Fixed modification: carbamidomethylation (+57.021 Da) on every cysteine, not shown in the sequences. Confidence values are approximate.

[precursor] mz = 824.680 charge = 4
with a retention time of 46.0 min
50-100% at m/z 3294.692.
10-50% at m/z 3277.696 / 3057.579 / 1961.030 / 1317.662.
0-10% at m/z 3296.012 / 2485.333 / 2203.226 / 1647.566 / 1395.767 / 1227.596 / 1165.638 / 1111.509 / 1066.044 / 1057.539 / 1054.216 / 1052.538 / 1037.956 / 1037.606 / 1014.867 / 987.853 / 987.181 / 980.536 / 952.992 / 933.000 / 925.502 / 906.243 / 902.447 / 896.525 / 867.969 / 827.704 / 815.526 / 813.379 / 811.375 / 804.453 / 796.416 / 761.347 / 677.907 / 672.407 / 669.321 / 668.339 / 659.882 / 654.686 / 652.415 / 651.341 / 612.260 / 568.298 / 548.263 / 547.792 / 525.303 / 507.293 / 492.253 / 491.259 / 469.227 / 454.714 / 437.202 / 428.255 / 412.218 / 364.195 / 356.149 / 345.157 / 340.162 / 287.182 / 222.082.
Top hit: HTVELACPADKIPEELVIDLAGHDIGDVIR - 90%
Calculated mass: 3294.6918 Da
Intensity explained: 39%
Cleavages seen: 11 of 29
Organism: Caulobacter vibrioides
Observed mass: 3294.691 Da
Matched peaks:
mz,ion
672.407,y6
491.259,y9^2
1052.538,y10
1165.638,y11
867.969,y16^2
1961.030,y18
2485.333,y23
3057.579,y28
651.341,b6
811.375,b7
454.714,b8^2
668.339,b12^2
902.447,b16^2
1066.044,b19^2
1317.662,b12-H2O
1057.539,b19-NH3^2
345.157,LAC internal
412.218,PADK internal
469.227,IPEE internal
525.303,PADKI internal
568.298,PEELV internal

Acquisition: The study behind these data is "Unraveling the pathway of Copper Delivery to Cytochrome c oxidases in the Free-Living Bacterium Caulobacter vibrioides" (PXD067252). Taxon: Caulobacter vibrioides NA1000. Experimental condition: strain: NA1000; material: whole cells. Proteins were digested with trypsin. Instrument used: timsTOF Pro.